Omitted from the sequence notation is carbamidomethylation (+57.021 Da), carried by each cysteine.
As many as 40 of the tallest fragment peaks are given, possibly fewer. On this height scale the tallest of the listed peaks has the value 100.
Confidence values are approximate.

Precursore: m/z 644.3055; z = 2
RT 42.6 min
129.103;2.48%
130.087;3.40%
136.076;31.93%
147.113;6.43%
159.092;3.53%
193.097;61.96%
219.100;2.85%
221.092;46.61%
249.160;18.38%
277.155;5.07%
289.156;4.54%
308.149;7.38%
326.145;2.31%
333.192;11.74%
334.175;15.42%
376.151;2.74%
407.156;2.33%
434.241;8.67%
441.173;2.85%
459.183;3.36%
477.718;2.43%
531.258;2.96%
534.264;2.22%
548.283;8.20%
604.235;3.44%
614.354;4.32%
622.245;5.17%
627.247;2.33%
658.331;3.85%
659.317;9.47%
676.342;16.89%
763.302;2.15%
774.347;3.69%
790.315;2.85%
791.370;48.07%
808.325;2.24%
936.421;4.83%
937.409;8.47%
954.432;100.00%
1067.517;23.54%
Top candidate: GYIYDQNTWK, probability 99%
Mods: none | Monoisotopic mass: 1286.5932 Da | Matched intensity: 91% | Cleavages seen: 8 of 9 | Protein match: Solute carrier family 22 member 16 (SLC22A16, Q86VW1) | Position in protein: 128-137 | Precursor neutral mass: 1286.596 Da | Order not shown by the fragments: G1-Y2
Peak assignments: {"y1-H2O": 129.103, "y1-NH3": 130.087, "Y immonium": 136.076, "y1": 147.113, "W immonium": 159.092, "a2": 193.097, "b2": 221.092, "internal-YI-CO": 249.160, "internal-YI": 277.155, "y2": 333.192, "b3": 334.175, "internal-YDQ": 407.156, "y3": 434.241, "internal-DQNT": 459.183, "y7^2+": 477.718, "y4-NH3": 531.258, "y8^2+": 534.264, "y4": 548.283, "y5-H2O": 658.331, "y5-NH3": 659.317, "y5": 676.342, "y6-NH3": 774.347, "y6": 791.370, "y7-H2O": 936.421, "b8-H2O": 937.409, "y7": 954.432, "y8": 1067.517}

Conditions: The specimen is from Homo sapiens. The fragmentation method was HCD.